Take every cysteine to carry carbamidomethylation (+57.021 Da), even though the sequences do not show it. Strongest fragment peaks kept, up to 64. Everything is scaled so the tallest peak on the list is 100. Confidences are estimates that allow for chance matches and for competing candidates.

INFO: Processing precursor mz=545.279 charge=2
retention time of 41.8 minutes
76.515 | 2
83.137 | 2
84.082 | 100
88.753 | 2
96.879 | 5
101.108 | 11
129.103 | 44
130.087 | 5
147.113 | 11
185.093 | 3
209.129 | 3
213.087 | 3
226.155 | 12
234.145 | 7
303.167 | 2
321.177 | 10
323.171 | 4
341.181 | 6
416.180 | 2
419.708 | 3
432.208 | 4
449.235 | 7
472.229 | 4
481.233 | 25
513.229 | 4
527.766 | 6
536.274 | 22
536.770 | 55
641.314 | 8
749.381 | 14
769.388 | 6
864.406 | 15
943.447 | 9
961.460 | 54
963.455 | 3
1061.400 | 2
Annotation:
  147.113 y1
  234.145 y2
  321.177 y3
  449.235 y4
  749.381 y7
  864.406 y8
  961.460 y9
  481.233 y9++
  226.155 b2
  341.181 b3
  769.388 b7
  943.447 b9
  472.229 b9++
  129.103 y1-H2O
  130.087 y1-NH3
  303.167 y3-H2O
  432.208 y4-NH3
  209.129 b2-NH3
  323.171 b3-H2O
  419.708 b8-H2O++
  101.108 a1
  536.274 precursor-H2O++
  536.770 precursor-NH3++
  185.093 int PD-CO
  213.087 int PD
  416.180 int DSNV
  513.229 int PDSNV
  84.082 Imm-K-NH3
Candidate: KPDSNVQSSK [0.99]
PTMs: none | Molecular formula: C44H76N14O18 | Monoisotopic mass: 1088.5462 Da | Backbone bonds with an ion: 7 of 9 | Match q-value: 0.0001 | Protein's organism: Saccharomyces cerevisiae

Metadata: Species sampled: Saccharomyces cerevisiae. The sample: treatment: anti-FLAG pull-down (bait Xrn1-FLAG); extract: SDS-PAGE in-gel tryptic digest. For digestion, trypsin was used. How were the spectra acquired? On Q Exactive, using HCD.